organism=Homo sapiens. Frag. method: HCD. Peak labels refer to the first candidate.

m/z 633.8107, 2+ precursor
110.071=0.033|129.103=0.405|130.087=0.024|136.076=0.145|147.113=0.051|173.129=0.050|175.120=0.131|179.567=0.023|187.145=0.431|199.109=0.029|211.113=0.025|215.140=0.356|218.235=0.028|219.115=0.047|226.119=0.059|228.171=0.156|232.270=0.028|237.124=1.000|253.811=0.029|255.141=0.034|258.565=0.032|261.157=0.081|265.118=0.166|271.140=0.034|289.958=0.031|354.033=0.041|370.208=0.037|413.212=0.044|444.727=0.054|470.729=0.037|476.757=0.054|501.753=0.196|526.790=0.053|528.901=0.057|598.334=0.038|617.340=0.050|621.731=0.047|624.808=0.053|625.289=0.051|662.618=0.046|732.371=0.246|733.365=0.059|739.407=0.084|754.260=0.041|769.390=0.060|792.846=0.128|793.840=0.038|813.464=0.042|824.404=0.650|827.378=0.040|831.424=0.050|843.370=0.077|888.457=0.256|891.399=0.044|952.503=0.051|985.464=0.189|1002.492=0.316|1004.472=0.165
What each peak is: 147.11 -> y1 +K, 261.16 -> y2 +N, 617.34 -> y5 +NNK, 732.37 -> y6 +D, 831.42 -> y7 +V, 888.46 -> y8 +G, 444.73 -> y8++, 1002.49 -> y9 +N, 501.75 -> y9++, 265.12 -> b2 +TY, 129.10 -> y1-H2O, 130.09 -> y1-NH3, 985.46 -> y9-NH3, 237.12 -> a2, 624.81 -> prec-H2O++, 625.29 -> prec-NH3++, 271.14 -> int NGV, 136.08 -> imm Y
Rank 1: TYNGVDNNKNK
Probability: 99%
Mods: none; Formula: C52H83N17O20; Precursor error: +5.4 ppm; Matched intensity: 49%; Cleavages seen: 7 of 10; Protein match: Septin-7 (SEPTIN7, Q16181); Taxon: Homo sapiens; Precursor neutral mass: 1265.607 Da